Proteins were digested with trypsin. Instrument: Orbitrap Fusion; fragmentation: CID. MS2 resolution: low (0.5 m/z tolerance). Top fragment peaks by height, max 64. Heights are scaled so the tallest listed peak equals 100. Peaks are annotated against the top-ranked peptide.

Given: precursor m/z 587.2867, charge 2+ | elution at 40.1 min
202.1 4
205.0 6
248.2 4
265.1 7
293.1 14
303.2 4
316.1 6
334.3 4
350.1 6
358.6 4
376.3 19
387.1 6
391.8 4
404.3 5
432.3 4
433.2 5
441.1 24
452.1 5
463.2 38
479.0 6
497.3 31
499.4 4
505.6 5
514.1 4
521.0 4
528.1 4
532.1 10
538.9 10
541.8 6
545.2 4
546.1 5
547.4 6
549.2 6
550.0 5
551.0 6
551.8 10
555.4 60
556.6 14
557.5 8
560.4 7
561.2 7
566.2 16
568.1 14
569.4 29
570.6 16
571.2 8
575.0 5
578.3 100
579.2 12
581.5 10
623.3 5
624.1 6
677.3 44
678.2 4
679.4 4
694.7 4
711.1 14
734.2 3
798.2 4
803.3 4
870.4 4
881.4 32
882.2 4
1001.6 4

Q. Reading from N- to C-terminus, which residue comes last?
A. Lysine [K].

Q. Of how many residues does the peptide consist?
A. Its length is 8 residues.

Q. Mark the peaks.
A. {"y1 +K[+229.1629]": 376.3, "y2 +S": 463.2, "y4 +VD": 677.3, "y6 +GM[+15.9949]": 881.4, "y6^2": 441.1, "b2 +YE": 293.1, "b3 +G": 350.1, "b4 +M[+15.9949]": 497.3, "b6 +VD": 711.1, "b7 +S": 798.2, "y3-H2O": 560.4, "b4-H2O": 479.0, "a2": 265.1, "y4 iso1": 678.2}

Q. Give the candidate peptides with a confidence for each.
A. YEGM[+15.9949]VDSK[+229.1629] 0.99